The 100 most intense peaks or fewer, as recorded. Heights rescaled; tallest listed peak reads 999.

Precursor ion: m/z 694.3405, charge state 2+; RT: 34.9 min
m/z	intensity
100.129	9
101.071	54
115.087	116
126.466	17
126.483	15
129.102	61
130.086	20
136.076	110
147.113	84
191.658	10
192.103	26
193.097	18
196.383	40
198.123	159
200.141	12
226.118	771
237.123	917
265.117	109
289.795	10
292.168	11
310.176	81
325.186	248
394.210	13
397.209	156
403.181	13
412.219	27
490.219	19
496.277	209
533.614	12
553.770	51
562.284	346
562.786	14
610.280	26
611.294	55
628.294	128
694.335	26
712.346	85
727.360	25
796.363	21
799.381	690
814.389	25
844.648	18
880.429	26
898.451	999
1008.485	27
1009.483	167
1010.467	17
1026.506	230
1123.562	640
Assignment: TYPQVSTDVSYK (99%)
Modifications: none
Formula: C62H94N14O22
Monoisotopic mass: 1386.6667 Da
Explained intensity: 92%
Protein match: Cellobiose dehydrogenase-like cytochrome domain-containing protein (SMACR_00030, A0A8S8ZLC2)
Organism: Sordaria macrospora
Measured neutral mass: 1386.666 Da
Order not shown by the fragments: T1-Y2, T7-D8
Interpreted peaks: 101.071 is imm(Q), 129.102 is y1-H2O+, 130.086 is y1-NH3+, 136.076 is imm(Y), 147.113 is y1+, 198.123 is internal-PQ-CO, 226.118 is internal-PQ, 237.123 is a2+, 265.117 is b2+, 310.176 is y2+, 325.186 is internal-PQV, 397.209 is y3+, 403.181 is internal-VSTD, 412.219 is internal-PQVS, 496.277 is y4+, 553.770 is y10-NH3++, 562.284 is y10++, 562.786 is y10++ isotope, 628.294 is internal-PQVSTD, 694.335 is precursor++, 712.346 is y6+, 799.381 is y7+, 898.451 is y8+, 1009.483 is y9-NH3+, 1026.506 is y9+, 1123.562 is y10+

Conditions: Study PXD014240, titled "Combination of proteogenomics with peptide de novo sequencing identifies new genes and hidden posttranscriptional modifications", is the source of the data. Material from Sordaria macrospora was analysed. Cleavage enzyme: trypsin.